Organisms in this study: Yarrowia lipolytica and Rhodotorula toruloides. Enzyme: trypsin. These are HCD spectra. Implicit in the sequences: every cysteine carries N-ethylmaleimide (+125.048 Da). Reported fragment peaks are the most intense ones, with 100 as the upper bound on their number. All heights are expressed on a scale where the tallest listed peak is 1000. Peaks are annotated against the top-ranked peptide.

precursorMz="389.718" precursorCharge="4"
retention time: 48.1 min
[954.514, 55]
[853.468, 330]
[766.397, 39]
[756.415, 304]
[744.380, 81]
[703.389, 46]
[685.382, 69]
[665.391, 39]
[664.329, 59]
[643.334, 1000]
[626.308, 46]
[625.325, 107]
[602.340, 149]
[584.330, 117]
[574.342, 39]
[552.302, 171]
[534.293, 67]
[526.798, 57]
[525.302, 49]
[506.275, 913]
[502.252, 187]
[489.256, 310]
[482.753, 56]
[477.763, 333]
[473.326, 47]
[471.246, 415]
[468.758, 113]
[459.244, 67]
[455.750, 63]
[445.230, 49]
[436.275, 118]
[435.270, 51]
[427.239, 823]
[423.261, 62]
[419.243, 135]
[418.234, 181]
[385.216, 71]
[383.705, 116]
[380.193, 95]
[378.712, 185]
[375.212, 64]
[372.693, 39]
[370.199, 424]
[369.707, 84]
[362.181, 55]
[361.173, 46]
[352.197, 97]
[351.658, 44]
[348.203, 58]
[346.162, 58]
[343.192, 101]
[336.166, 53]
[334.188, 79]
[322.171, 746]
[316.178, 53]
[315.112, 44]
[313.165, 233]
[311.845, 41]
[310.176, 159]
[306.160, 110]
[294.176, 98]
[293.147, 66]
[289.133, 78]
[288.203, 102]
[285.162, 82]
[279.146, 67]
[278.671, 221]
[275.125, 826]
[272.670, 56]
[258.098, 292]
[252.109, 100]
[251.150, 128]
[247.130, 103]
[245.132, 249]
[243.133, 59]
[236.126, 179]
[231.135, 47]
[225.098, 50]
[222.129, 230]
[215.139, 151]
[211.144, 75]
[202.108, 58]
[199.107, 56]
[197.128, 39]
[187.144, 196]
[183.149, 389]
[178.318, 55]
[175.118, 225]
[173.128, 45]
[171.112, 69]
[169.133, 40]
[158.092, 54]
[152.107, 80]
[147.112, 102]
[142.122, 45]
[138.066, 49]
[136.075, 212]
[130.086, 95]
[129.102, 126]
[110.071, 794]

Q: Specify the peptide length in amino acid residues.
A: Number of residues: 13.

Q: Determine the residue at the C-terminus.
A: Arginine, i.e. R.

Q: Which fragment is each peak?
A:
ion	m/z
y1	175.12
y2	306.16
y3	419.24
y4	506.28
y5	643.33
y5 2+	322.17
y6	756.42
y6 2+	378.71
y7	853.47
y7 2+	427.24
y7 3+	285.16
y8	954.51
y8 2+	477.76
b2	275.13
b2 2+	138.07
b4	489.26
b4 2+	245.13
b5	602.34
b6	703.39
b6 2+	352.20
y1-NH3	158.09
y2-NH3	289.13
y5-H2O	625.33
y5-NH3	626.31
y5-H2O 2+	313.17
y6-H2O 2+	369.71
y7-H2O 2+	418.23
y8-H2O 2+	468.76
y9-H2O 2+	525.30
b3-H2O	370.20
b4-H2O	471.25
b4-H2O 2+	236.13
b5-H2O	584.33
b6-H2O	685.38
b6-H2O 2+	343.19
a2	247.13
a5	574.34
precursor-H2O 4+	385.22
internal TP-CO	171.11
internal PI-CO	183.15
internal LT-CO	187.14
internal LT-H2O	197.13
internal TP	199.11
internal PI	211.14
internal LT	215.14
internal HS	225.10
internal HL	251.15
internal PIH	348.20
imm H	110.07

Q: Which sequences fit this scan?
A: HHLTLTPIHSLMR
Chance of being right: 0.99

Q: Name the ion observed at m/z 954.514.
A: m/z 954.514 represents y8, namely the last 8 residues (TPIHSLMR), charge 1+.

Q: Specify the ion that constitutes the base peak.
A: The identity of the m/z 643.334 peak is y5: the last 5 residues (HSLMR), charge 1+.

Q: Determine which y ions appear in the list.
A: y1, y2, y3, y4, y5, y6, y7 and y8.

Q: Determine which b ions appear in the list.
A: b2, b4, b5 and b6.